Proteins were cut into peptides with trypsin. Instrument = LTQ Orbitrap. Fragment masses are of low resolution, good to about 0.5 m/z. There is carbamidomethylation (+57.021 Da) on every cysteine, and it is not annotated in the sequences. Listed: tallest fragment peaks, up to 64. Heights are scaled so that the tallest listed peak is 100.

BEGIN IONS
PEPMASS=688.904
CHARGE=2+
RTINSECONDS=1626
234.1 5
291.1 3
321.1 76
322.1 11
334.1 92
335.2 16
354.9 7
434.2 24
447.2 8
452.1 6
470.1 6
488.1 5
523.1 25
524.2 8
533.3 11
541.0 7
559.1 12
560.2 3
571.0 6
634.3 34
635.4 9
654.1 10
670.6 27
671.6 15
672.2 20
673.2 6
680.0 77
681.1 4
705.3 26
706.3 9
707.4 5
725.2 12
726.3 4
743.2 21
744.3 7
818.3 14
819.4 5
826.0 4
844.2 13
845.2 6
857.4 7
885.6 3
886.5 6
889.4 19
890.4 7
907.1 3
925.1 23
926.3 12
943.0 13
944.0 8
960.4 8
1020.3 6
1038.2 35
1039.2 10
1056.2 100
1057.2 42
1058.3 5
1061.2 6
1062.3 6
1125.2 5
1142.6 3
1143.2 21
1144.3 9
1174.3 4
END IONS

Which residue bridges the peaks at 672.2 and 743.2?
A residue mass of 71.0, that of alanine (A), matches the observed gap of 71.0.

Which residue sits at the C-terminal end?
K, that is, lysine.

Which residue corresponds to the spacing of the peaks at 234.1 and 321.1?
The match is serine (S): gap 87.0, residue mass 87.0.

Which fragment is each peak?
234.1 is y2; 321.1 is y3; 434.2 is y4; 533.3 is y5; 634.3 is y6; 705.3 is y7; 818.3 is y8; 889.4 is y9; 960.4 is y10; 488.1 is b5; 559.1 is b6; 672.2 is b7; 743.2 is b8; 844.2 is b9; 1056.2 is b11; 470.1 is b5-H2O; 541.0 is b6-H2O; 654.1 is b7-H2O; 725.2 is b8-H2O; 680.0 is precursor-H2O++; 560.2 is b6 13C; 635.4 is y6 13C; 673.2 is b7 13C; 706.3 is y7 13C; 726.3 is b8-H2O 13C; 744.3 is b8 13C; 819.4 is y8 13C; 845.2 is b9 13C; 890.4 is y9 13C; 1057.2 is b11 13C

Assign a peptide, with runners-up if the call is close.
TTLTAAIATVLSSK (confidence 0.99)

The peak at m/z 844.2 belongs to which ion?
m/z 844.2 is b9: the first 9 residues (TTLTAAIAT), charge 1+.

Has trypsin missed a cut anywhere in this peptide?
Missed sites: 0.

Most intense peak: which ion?
Peak at m/z 1056.2, assigned b11: the first 11 residues (TTLTAAIATVL), charge 1+.

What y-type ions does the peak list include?
y2, y3, y4, y5, y6, y7, y8, y9 and y10.